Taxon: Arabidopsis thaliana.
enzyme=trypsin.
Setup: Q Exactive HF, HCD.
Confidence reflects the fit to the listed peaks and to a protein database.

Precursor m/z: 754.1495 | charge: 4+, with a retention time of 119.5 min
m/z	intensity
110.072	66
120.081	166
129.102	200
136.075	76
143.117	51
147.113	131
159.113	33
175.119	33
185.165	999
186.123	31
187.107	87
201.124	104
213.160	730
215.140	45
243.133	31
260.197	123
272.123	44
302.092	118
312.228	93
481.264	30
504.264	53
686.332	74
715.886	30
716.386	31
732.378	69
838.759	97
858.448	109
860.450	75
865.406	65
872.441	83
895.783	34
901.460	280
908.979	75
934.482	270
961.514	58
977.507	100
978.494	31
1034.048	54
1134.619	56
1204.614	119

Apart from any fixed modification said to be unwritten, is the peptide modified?
Yes. Modification(s): carbamidomethylation on C7.

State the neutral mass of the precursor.
Neutral mass: 3012.569 Da; formula: (m/z − 1.00728) × 4.

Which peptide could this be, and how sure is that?
- LVVSTSC[+57.0215]SLLHTAVDLINETKLDDEIK 99%

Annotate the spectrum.
  110.072 imm(H)
  129.102 y1-H2O
  147.113 y1
  159.113 int(VS-CO)
  185.165 a2
  187.107 int(VS)
  201.124 int(SL)
  213.160 b2
  215.140 int(EI-CO)
  243.133 int(EI)
  260.197 y2
  312.228 b3
  481.264 y8^2
  504.264 y4
  715.886 y12^2
  716.386 y12^2 M+1
  732.378 y6
  838.759 y22^3
  858.448 y15^2
  872.441 y23^3
  901.460 y24^3
  908.979 y16^2
  934.482 y25^3
  961.514 y8
  977.507 y17^2
  1034.048 y18^2
  1204.614 y10

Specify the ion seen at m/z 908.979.
The peak at m/z 908.979 belongs to y16^2, i.e. the last 16 residues (TAVDLINETKLDDEIK), charge 2+.

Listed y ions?
y1, y2, y4, y6, y8, y10, y12, y15, y16, y17, y18, y22, y23, y24 and y25.